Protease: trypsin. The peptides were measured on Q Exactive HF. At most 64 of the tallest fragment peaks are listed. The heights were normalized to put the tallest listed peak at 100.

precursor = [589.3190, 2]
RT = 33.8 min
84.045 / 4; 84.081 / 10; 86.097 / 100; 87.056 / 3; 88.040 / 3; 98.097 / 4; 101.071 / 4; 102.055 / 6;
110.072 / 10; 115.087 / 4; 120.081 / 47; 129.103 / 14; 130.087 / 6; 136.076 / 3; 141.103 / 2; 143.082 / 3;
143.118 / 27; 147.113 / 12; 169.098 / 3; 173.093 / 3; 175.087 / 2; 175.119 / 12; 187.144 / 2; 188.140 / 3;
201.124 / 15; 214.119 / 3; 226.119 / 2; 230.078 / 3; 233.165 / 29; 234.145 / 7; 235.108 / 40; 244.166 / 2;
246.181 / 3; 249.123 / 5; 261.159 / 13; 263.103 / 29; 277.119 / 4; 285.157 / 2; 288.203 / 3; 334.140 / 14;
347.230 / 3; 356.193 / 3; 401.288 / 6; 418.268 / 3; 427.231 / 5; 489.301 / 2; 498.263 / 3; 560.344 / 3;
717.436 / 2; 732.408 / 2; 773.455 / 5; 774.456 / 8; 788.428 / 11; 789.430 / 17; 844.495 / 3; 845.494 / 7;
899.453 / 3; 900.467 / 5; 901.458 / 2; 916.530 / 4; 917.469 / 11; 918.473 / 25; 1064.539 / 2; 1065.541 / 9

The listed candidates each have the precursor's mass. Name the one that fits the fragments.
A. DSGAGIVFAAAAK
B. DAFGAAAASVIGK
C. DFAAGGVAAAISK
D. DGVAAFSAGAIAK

Answer: C
b and y ion matches: 1 for A, 3 for B, 10 for C and 1 for D.

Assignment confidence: near certain
Marked peaks: 147.113 -> y1 | 234.145 -> y2 | 347.230 -> y3 | 418.268 -> y4 | 489.301 -> y5 | 560.344 -> y6 | 773.455 -> y9 | 844.495 -> y10 | 263.103 -> b2 | 334.140 -> b3 | 129.103 -> y1-H2O | 130.087 -> y1-NH3 | 88.040 -> a1 | 235.108 -> a2 | 115.087 -> int(AA-CO) | 143.082 -> int(AA) | 201.124 -> int(IS) | 214.119 -> int(GGV) | 285.157 -> int(AGGV) | 84.081 -> K-NH3 immonium | 86.097 -> L/I immonium | 120.081 -> F immonium